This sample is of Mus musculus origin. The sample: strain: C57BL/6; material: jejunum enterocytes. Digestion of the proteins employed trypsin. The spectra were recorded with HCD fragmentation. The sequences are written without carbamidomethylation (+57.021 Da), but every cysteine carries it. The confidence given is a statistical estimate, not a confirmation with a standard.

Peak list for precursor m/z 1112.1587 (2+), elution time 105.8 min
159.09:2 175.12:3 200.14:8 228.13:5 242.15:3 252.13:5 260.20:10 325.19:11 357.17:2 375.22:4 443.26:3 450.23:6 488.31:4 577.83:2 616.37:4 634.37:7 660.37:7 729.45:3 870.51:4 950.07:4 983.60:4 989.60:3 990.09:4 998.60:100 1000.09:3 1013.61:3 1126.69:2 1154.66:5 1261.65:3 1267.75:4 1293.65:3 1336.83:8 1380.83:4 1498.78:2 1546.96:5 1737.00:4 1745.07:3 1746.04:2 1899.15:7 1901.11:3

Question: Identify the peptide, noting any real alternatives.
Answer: NLPPGPTPLPIIGNILQLDLK, probability 99%

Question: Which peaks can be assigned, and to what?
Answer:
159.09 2 none
175.12 3 none
200.14 8 a2
228.13 5 b2
242.15 3 LQ internal
252.13 5 PPG internal
260.20 10 y2
325.19 11 b3
357.17 2 none
375.22 4 y3
443.26 3 none
450.23 6 PPGPT internal
488.31 4 y4
577.83 2 none
616.37 4 y5
634.37 7 none
660.37 7 none
729.45 3 y6
870.51 4 none
950.07 4 y18++
983.60 4 none
989.60 3 y19-H2O++
990.09 4 y19-NH3++
998.60 100 y19++
1000.09 3 none
1013.61 3 y9
1126.69 2 y10
1154.66 5 none
1261.65 3 none
1267.75 4 b13
1293.65 3 none
1336.83 8 y12
1380.83 4 none
1498.78 2 none
1546.96 5 y14
1737.00 4 none
1745.07 3 y16
1746.04 2 none
1899.15 7 y18
1901.11 3 none

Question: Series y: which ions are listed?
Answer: y2, y3, y4, y5, y6, y9, y10, y12, y14, y16, y18 and y19.